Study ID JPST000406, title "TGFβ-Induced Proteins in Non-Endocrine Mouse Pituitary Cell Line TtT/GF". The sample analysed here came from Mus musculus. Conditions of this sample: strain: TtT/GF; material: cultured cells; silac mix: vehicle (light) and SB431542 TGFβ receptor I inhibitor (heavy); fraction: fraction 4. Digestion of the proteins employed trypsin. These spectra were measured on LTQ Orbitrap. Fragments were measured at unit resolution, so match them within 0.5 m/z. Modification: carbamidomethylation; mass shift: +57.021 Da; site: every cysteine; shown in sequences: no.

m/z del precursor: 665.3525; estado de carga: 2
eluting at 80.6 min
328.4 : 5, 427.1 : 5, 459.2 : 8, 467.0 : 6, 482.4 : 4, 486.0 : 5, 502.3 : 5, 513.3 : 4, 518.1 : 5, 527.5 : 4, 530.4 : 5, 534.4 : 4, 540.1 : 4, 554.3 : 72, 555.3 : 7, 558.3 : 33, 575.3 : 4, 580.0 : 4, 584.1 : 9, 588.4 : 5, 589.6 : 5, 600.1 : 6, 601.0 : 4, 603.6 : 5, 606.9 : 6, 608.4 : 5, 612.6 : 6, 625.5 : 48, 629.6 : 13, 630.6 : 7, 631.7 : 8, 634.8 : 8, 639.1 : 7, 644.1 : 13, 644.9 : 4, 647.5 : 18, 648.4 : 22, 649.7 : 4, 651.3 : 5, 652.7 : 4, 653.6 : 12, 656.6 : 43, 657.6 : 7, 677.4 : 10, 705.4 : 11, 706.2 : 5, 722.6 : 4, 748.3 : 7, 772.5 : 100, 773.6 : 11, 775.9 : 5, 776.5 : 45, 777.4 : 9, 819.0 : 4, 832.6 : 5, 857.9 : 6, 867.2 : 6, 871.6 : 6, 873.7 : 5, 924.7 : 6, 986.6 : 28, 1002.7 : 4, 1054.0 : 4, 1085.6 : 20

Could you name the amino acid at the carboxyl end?
Arginine, symbol R.

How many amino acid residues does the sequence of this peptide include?
11 residues in total.

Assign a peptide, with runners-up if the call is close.
1) MLVDVFAPEFR[+6.0201] (prob. 99%)

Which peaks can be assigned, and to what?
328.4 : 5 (?), 427.1 : 5 (?), 459.2 : 8 (b4), 467.0 : 6 (?), 482.4 : 4 (?), 486.0 : 5 (?), 502.3 : 5 (?), 513.3 : 4 (?), 518.1 : 5 (?), 527.5 : 4 (?), 530.4 : 5 (?), 534.4 : 4 (?), 540.1 : 4 (?), 554.3 : 72 (y4), 555.3 : 7 (y4 M+1), 558.3 : 33 (b5), 575.3 : 4 (?), 580.0 : 4 (?), 584.1 : 9 (?), 588.4 : 5 (?), 589.6 : 5 (?), 600.1 : 6 (?), 601.0 : 4 (?), 603.6 : 5 (?), 606.9 : 6 (?), 608.4 : 5 (y5-NH3), 612.6 : 6 (?), 625.5 : 48 (y5), 629.6 : 13 (?), 630.6 : 7 (?), 631.7 : 8 (?), 634.8 : 8 (?), 639.1 : 7 (?), 644.1 : 13 (?), 644.9 : 4 (?), 647.5 : 18 (?), 648.4 : 22 (?), 649.7 : 4 (?), 651.3 : 5 (?), 652.7 : 4 (?), 653.6 : 12 (?), 656.6 : 43 (precursor-H2O++), 657.6 : 7 (?), 677.4 : 10 (a6), 705.4 : 11 (b6), 706.2 : 5 (?), 722.6 : 4 (?), 748.3 : 7 (?), 772.5 : 100 (y6), 773.6 : 11 (y6 M+1), 775.9 : 5 (?), 776.5 : 45 (b7), 777.4 : 9 (b7 M+1), 819.0 : 4 (?), 832.6 : 5 (?), 857.9 : 6 (?), 867.2 : 6 (?), 871.6 : 6 (?), 873.7 : 5 (?), 924.7 : 6 (?), 986.6 : 28 (y8), 1002.7 : 4 (?), 1054.0 : 4 (?), 1085.6 : 20 (y9)

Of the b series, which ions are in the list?
b4, b5, b6 and b7.

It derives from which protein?
WASH complex subunit 4 (Washc4, Q3UMB9), residues 993 to 1003.

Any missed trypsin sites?
No, none.